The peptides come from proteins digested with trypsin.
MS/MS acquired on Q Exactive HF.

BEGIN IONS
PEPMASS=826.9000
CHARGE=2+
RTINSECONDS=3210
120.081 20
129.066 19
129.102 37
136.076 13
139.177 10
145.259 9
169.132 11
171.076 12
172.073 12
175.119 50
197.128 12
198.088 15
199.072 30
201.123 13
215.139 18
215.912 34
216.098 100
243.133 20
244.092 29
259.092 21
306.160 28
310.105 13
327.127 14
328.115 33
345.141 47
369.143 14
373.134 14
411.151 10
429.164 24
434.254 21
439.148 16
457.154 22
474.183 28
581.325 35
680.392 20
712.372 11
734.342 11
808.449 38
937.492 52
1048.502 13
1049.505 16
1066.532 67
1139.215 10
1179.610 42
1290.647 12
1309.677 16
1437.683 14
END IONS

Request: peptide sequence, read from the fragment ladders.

The precursor has m/z 826.9000 and charge 2+, which gives a neutral mass of 1651.785 Da.

y ladder from the C-terminus, baseline water + proton = 19.018:
y1 175.119: +156.101 = R
y2 306.160: +131.041 = M
y3 434.254: +128.094 = K
y4 581.325: +147.071 = F
y5 680.392: +99.067 = V
y6 808.449: +128.057 = Q
y7 937.492: +129.043 = E
y8 1066.532: +129.040 = E
y9 1179.610: +113.078 = L/I
MH+ minus the last y ion: 473.18 = a stretch of undetermined residues

For the b series, read from the N-terminus and start from a proton (1.007):
b2 216.098: +215.091 = possibly N + T, or Q + S (order not shown)
b3 345.141: +129.043 = E
b4 474.183: +129.042 = E

Result: {215.091}EELEEQVFKMR, incomplete where a mass is shown. L is written for L/I.

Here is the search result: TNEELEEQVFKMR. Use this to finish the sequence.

215.091: TN, 215.091 by calculation
The whole peptide comes to 1651.788 Da, against 1651.785 measured.

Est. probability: 0.99
What each peak is: imm F 120.081; y1 175.119; b2-H2O 198.088; b2-NH3 199.072; EL-CO internal 215.139; b2 216.098; EL internal 243.133; NE internal 244.092; EE internal 259.092; y2 306.160; b3-H2O 327.127; b3-NH3 328.115; b3 345.141; NEE internal 373.134; y3 434.254; b4-NH3 457.154; b4 474.183; y4 581.325; y5 680.392; y6 808.449; y7 937.492; y8-NH3 1049.505; y8 1066.532; y9 1179.610; y10-H2O 1290.647